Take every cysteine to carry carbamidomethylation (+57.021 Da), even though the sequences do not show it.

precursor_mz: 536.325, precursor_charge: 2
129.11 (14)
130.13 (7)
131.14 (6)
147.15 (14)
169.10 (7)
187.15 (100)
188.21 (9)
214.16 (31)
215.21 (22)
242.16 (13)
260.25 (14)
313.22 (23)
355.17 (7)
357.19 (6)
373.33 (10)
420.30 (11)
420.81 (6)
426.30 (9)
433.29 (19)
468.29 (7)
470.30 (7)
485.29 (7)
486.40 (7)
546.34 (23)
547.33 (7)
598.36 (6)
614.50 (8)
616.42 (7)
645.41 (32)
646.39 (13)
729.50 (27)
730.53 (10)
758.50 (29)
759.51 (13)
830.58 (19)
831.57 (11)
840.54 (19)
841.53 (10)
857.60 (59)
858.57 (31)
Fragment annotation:
| m/z | ion |
|---|---|
| 147.15 | y1 |
| 260.25 | y2 |
| 373.33 | y3 |
| 486.40 | y4 |
| 614.50 | y5 |
| 729.50 | y6 |
| 857.60 | y7 |
| 215.21 | b2 |
| 129.11 | y1-18 |
| 242.16 | y2-18 |
| 840.54 | y7-17 |
| 420.30 | y7-18(2+) |
| 187.15 | a2 |
| 730.53 | y6 isotope |
| 841.53 | y7-17 isotope |
| 858.57 | y7 isotope |
Rank 1: TLQDQIILK
Posterior probability: 99%
Other contenders: n/a
Mods: none
Monoisotopic mass: 1070.6336 Da
Explained intensity: 54%
Bond coverage: 7 of 8
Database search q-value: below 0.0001
Source protein: SMC domain protein (Nmar_1245, A9A1G2)
Position in protein: 367-375
Organism: Nitrosopumilus maritimus
Order not fixed by the main ion series: T1-L2

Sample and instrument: Biological source: Nitrosopumilus maritimus SCM1. Conditions of this sample: strain: SCM1; material: whole cells; medium: trace metal clean medium with 1 mM ammonia. Digestion protease: trypsin. Note that the instrument was Orbitrap Fusion. Low-resolution MS/MS; allow 0.5 m/z on fragment masses.